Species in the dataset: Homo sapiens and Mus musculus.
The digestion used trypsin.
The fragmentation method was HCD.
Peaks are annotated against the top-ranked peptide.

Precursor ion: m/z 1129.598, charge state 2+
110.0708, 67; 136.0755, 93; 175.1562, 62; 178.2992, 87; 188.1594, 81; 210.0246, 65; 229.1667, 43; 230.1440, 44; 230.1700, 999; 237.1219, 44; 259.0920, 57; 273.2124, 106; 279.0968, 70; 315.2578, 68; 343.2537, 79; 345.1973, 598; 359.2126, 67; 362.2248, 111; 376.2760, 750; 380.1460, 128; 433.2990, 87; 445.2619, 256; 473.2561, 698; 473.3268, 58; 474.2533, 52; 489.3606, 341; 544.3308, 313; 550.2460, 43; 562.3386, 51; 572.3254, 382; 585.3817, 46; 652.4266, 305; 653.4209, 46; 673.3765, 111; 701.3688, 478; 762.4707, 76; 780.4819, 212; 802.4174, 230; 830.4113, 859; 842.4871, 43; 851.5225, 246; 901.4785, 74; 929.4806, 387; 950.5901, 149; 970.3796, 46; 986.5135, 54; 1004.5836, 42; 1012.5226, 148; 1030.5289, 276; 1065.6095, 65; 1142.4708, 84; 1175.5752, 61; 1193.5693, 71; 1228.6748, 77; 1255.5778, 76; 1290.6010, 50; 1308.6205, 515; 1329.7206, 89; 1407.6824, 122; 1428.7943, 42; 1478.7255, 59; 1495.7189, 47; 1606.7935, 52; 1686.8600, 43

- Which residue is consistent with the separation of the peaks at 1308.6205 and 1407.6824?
  The difference is 99.0619, which corresponds to valine (V), residue mass 99.0684.

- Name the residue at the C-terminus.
  Lysine (K)

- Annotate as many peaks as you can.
  376.2760	y1+
489.3606	y2+
652.4266	y3+
780.4819	y4+
851.5225	y5+
950.5901	y6+
1065.6095	y7+
1228.6748	y8+
1329.7206	y9+
1428.7943	y10+
345.1973	b1+
473.2561	b2+
572.3254	b3+
701.3688	b4+
830.4113	b5+
929.4806	b6+
1030.5289	b7+
1308.6205	b9+
1407.6824	b10+
1478.7255	b11+
1606.7935	b12+
762.4707	y4-H2O+
1012.5226	b7-H2O+
1175.5752	b8-H2O+
1290.6010	b9-H2O+
445.2619	a2+
544.3308	a3+
673.3765	a4+
802.4174	a5+
901.4785	a6+
259.0920	internal EE
279.0968	internal YD
380.1460	internal TYD
136.0755	imm Y
230.1700	whole tag

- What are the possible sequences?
  [+229.1629]-DQVEEVTYDVAQYIK[+229.1629] (secure)